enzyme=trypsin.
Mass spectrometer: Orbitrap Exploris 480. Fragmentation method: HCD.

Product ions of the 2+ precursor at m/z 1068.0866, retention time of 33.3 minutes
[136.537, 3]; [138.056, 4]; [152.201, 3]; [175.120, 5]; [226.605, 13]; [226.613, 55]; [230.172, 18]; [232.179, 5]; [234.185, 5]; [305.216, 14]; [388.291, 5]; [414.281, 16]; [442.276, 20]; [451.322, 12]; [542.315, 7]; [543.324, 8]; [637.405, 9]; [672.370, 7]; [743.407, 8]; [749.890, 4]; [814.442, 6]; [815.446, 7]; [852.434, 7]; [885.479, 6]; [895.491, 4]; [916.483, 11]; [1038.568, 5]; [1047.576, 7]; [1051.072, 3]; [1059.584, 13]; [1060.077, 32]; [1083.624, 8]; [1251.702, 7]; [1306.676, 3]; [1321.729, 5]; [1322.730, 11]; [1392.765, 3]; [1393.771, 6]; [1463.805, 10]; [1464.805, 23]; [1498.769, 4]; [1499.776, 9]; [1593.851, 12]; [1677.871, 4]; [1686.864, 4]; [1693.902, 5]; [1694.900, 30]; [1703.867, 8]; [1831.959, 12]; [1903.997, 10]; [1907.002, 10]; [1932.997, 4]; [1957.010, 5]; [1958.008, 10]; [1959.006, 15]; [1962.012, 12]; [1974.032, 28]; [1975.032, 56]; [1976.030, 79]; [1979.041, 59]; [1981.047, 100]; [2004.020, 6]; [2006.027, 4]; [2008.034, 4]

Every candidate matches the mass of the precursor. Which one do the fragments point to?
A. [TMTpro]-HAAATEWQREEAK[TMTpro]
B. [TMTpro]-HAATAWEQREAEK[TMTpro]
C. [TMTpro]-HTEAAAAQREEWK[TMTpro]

Pick C, [TMTpro]-HTEAAAAQREEWK[TMTpro]. Per candidate, the matched b and y ions number 4 for A, 3 for B and 15 for C.

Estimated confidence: confident
Assigned peaks:
451.322 → y1
637.405 → y2
895.491 → y4
1321.729 → y8
1392.765 → y9
1463.805 → y10
1693.902 → y12
442.276 → b1
543.324 → b2
672.370 → b3
743.407 → b4
814.442 → b5
885.479 → b6
1498.769 → b11
749.890 → b11²⁺
414.281 → a1
1059.584 → p-NH3²⁺
305.216 → tag ion
1060.077 → p-NH3²⁺ M+1
1393.771 → y9 M+1